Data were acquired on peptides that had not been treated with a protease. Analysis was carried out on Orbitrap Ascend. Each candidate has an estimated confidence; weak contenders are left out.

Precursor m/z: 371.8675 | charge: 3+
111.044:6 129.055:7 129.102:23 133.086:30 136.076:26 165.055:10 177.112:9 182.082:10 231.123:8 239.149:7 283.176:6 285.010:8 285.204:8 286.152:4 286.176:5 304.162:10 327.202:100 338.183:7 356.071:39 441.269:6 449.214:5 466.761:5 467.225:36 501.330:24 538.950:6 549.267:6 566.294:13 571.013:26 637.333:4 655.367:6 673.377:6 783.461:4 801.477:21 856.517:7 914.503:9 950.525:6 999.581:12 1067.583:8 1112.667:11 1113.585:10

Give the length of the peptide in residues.
The peptide has 9 residues.

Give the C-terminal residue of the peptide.
Y, that is, tyrosine.

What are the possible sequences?
  RKPFGSKMY | 0.95

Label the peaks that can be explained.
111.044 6 none
129.055 7 none
129.102 23 none
133.086 30 none
136.076 26 imm(Y)
165.055 10 none
177.112 9 none
182.082 10 y1
231.123 8 none
239.149 7 none
283.176 6 none
285.010 8 none
285.204 8 b2
286.152 4 none
286.176 5 none
304.162 10 none
327.202 100 none
338.183 7 none
356.071 39 none
441.269 6 none
449.214 5 none
466.761 5 b8²⁺
467.225 36 none
501.330 24 none
538.950 6 none
549.267 6 none
566.294 13 none
571.013 26 none
637.333 4 none
655.367 6 b6-H2O
673.377 6 b6
783.461 4 b7-H2O
801.477 21 b7
856.517 7 none
914.503 9 b8-H2O
950.525 6 none
999.581 12 none
1067.583 8 none
1112.667 11 none
1113.585 10 precursor

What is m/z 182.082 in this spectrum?
m/z 182.082 is assigned as y1, that is, the last residue (Y), charge 1+.

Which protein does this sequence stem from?
CCR4-NOT transcription complex subunit 1 (CNOT1, A5YKK6), residues 943 to 951.

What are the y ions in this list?
y1.